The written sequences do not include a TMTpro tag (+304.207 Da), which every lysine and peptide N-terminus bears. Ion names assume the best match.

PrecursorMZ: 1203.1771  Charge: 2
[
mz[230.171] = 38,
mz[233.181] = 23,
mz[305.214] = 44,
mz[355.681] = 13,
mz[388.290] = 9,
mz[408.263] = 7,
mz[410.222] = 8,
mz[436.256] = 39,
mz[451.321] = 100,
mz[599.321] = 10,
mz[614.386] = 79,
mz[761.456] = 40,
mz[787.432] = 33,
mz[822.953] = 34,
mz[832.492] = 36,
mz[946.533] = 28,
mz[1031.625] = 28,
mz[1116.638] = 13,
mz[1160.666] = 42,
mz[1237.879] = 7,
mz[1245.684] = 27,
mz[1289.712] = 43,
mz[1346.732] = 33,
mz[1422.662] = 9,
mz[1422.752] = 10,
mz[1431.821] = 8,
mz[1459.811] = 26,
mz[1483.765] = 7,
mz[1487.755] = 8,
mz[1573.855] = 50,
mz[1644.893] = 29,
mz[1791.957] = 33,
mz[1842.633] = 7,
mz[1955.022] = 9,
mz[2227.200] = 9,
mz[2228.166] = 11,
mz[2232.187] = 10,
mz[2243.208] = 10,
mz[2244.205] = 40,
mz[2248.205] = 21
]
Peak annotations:
  451.321 y1 +K
  614.386 y2 +Y
  761.456 y3 +F
  832.492 y4 +A
  946.533 y5 +N
  1116.638 y7 +GL
  1245.684 y8 +E
  436.256 b1 +M
  599.321 b2 +Y
  1031.625 b3 +K
  1160.666 b4 +E
  1289.712 b5 +E
  1346.732 b6 +G
  1459.811 b7 +L
  1573.855 b8 +N
  787.432 b8^2+
  1644.893 b9 +A
  822.953 b9^2+
  1791.957 b10 +F
  1955.022 b11 +Y
  408.263 a1
  1431.821 a7
  305.214 whole tag
Putative peptide: MYKEEGLNAFYK (firm, 99%)
Formula: C93[13C]21H176N18[15N]6O29S
Calculated monoisotopic mass: 2404.3282 Da
Matched intensity: 77%
Cleavages seen: 11 of 11
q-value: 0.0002
Protein: Solute carrier family 25 member 3 (Slc25a3, Q8VEM8)
Position in protein: 202-213
Neutral mass: 2404.340 Da
Order not fixed by the main ion series: none

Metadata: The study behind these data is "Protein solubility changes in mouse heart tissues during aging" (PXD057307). Taxon: Mus musculus. Sample details: material: heart tissue; fraction: 31. The protease here was trypsin. Instrument = Q Exactive HF; fragmentation = HCD.